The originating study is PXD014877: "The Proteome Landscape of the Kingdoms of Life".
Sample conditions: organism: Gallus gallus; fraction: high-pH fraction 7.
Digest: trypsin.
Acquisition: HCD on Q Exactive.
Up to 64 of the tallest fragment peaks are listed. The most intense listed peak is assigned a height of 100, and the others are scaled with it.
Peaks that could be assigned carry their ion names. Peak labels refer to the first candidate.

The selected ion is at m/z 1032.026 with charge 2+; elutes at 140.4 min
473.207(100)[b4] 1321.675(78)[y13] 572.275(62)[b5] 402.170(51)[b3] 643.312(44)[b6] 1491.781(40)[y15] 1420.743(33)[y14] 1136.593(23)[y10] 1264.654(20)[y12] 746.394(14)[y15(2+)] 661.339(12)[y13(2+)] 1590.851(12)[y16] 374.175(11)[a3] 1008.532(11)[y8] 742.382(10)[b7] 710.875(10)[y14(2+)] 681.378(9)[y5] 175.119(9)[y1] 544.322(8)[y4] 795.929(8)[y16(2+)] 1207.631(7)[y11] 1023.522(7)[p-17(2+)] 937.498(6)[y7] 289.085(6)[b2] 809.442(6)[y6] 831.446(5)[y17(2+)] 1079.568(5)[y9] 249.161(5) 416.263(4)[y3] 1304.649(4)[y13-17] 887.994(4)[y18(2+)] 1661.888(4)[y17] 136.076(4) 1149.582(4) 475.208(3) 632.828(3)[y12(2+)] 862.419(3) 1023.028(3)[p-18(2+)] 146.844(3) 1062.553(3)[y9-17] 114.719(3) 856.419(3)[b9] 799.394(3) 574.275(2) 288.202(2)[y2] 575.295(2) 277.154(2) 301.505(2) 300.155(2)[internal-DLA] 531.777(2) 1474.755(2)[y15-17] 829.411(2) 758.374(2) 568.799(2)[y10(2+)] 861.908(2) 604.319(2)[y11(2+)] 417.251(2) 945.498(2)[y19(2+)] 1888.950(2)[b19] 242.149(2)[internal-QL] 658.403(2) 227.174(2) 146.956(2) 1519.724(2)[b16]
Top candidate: [Acetyl]-MDLAVAVGGAGAAQQHQQLR [very strong]
Elemental formula: C86H143N29O28S; Monoisotopic mass: 2062.0378 Da; Matched intensity: 93%; Backbone bonds with an ion: 19 of 19; Neutral mass: 2062.037 Da; Order taken from the database: none